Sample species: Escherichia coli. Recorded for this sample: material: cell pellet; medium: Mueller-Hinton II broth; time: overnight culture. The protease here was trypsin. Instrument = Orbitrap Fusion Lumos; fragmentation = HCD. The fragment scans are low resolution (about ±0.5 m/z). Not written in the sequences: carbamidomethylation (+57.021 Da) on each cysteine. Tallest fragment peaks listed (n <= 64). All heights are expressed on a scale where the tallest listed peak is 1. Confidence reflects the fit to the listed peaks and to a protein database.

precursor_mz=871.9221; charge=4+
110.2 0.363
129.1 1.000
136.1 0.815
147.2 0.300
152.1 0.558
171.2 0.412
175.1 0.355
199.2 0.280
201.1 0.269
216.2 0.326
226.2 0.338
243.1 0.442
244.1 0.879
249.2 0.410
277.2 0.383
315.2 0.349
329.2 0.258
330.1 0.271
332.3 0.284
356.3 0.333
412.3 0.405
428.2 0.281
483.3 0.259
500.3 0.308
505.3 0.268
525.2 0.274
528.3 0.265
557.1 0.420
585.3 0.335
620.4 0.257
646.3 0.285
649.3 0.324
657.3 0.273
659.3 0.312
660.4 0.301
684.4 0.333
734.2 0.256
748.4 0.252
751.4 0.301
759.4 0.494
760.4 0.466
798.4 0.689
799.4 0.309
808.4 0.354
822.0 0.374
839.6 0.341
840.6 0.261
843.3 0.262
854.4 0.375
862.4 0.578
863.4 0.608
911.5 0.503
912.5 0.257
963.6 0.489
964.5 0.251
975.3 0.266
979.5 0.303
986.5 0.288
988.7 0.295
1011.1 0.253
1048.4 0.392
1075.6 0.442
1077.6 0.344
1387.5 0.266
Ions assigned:
- 175.1: y1
- 649.3: y5
- 748.4: y6
- 862.4: y7
- 975.3: y8
- 1011.1: y18²⁺
- 986.5: y26³⁺
- 528.3: b5
- 585.3: b6
- 110.2: imm H
- 136.1: imm Y
Proposed sequence: KTNLAGLM(ox)DGYFHHEASIEGGQHLNVNVM(ox)NR
Assignment confidence: 0.90
Monoisotopic mass: 3483.6412 Da; Explained intensity: 17%; Protein: Formate acetyltransferase 1 (pflB, P09373); Residues: 683-713; Measured neutral mass: 3483.659 Da